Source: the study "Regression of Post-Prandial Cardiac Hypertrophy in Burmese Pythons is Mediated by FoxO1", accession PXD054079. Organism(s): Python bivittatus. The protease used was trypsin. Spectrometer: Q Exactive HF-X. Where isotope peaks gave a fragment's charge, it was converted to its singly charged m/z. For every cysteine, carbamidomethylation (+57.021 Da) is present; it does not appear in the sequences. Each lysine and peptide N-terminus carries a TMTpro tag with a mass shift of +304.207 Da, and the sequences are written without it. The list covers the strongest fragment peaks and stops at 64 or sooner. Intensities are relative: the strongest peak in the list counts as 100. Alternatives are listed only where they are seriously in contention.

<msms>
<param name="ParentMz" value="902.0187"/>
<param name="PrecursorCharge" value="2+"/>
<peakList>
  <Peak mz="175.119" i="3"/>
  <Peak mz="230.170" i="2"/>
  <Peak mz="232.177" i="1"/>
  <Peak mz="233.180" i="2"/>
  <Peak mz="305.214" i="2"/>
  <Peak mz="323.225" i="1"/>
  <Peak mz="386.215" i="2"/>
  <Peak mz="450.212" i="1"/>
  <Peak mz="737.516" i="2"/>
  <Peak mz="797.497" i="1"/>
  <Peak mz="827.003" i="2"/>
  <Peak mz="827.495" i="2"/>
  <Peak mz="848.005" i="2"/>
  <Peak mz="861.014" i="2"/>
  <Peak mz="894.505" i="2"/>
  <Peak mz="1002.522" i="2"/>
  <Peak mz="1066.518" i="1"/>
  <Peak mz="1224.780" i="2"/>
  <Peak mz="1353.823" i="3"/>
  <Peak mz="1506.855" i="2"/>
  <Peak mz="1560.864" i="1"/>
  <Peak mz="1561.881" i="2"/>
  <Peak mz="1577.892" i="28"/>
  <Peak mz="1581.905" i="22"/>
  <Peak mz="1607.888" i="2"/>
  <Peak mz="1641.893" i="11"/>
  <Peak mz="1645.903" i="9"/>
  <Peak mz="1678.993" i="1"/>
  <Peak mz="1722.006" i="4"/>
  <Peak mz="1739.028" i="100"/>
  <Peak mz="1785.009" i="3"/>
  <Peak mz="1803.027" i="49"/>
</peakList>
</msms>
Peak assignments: 175.119 is y1 +R, 450.212 is y3 +M[Oxidation]Q, 1066.518 is y9, 737.516 is b1 +K, 1224.780 is b6, 1353.823 is b7 +E, 386.215 is y3-CH4SO, 1002.522 is y9-CH4SO, 1803.027 is precursor, 305.214 is tag ion
Proposed peptide: KSTSVLEM[Oxidation]QR
Probability: 0.90
Mods: oxidation on M8
Theoretical neutral mass: 1802.0217 Da
Precursor mass error: +0.6 ppm
Explained intensity: 25%
Bond coverage: 4 of 9
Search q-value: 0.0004
Source protein: PDZ and LIM domain protein 5-like (LOC103062788, A0A9F2WB60)
Organism: Python bivittatus
Neutral mass: 1802.023 Da
Stretches of unproven order: S2-L6, M8-Q9